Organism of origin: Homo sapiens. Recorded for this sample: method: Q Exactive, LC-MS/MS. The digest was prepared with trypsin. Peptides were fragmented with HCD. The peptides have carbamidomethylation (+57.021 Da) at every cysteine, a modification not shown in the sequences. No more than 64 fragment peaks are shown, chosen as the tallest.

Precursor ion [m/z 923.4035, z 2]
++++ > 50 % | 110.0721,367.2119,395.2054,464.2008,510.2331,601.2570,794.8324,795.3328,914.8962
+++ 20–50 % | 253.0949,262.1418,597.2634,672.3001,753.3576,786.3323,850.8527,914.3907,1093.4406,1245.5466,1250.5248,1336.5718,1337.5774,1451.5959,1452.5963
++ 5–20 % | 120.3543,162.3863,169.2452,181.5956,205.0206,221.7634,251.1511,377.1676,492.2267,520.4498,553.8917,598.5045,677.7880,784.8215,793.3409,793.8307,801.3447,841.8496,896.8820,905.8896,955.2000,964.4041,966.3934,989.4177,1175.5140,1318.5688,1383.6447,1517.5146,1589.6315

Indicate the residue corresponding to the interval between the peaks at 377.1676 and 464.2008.
The residue matching the gap of 87.0332 is serine (S), residue mass 87.0320.

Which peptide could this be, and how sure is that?
GSLHDSGVEYEAHSDDK (very high)

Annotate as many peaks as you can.
262.1418: y2+
377.1676: y3+
464.2008: y4+
601.2570: y5+
672.3001: y6+
801.3447: y7+
964.4041: y8+
1093.4406: y9+
1336.5718: y12+
1451.5959: y13+
794.8324: y14++
395.2054: b4+
510.2331: b5+
597.2634: b6+
753.3576: b8+
1245.5466: b12+
1318.5688: y12-H2O+
492.2267: b5-H2O+
367.2119: a4+
914.3907: prec-H2O++
914.8962: prec-NH3++
251.1511: internal-LH
253.0949: internal-HD
110.0721: imm H
795.3328: y14++ M+1
1337.5774: y12+ M+1
1452.5963: y13+ M+1

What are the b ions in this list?
b4, b5, b6, b8 and b12.

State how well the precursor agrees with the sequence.
We calculate m/z 923.3979, so the error is +6.0 ppm.

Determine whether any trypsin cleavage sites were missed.
No site was missed.

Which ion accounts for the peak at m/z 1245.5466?
The peak at m/z 1245.5466 is assigned to b12+, which represents the first 12 residues (GSLHDSGVEYEA), charge 1+.